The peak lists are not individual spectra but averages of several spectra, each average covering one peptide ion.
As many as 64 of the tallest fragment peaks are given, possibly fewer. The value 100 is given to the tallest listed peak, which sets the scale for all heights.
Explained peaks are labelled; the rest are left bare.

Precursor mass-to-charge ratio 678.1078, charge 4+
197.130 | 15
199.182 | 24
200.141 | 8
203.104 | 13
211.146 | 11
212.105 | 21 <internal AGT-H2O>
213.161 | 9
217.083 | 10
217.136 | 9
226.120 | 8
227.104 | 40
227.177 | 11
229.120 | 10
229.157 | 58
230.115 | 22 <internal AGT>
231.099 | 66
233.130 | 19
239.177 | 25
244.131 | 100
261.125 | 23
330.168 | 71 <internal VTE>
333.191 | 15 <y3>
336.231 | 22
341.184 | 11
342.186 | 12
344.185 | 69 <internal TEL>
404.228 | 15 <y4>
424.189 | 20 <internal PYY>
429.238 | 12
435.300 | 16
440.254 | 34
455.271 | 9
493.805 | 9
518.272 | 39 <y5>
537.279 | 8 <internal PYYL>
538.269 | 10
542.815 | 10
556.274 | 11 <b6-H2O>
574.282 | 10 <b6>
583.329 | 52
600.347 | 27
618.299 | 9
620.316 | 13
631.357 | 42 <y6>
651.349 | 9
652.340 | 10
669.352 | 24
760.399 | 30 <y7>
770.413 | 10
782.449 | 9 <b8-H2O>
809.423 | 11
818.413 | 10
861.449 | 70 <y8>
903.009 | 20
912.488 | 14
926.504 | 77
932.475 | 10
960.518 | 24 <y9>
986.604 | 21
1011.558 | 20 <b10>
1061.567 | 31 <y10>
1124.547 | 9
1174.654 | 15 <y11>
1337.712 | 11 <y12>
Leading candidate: SANSLTLINPTPYYLTVTELNAGTR
Confidence: near certain
Alternative assignments: none close
PTMs: none; Backbone bonds with an ion: 12 of 24; Source protein: Chaperone protein FimC (fimC, P31697); Residues the ladder does not order: S1-T6, L7-P10, T11-Y13, G23-R25

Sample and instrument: In terms of species, the sample is from Escherichia coli. Note that fragmentation was by HCD.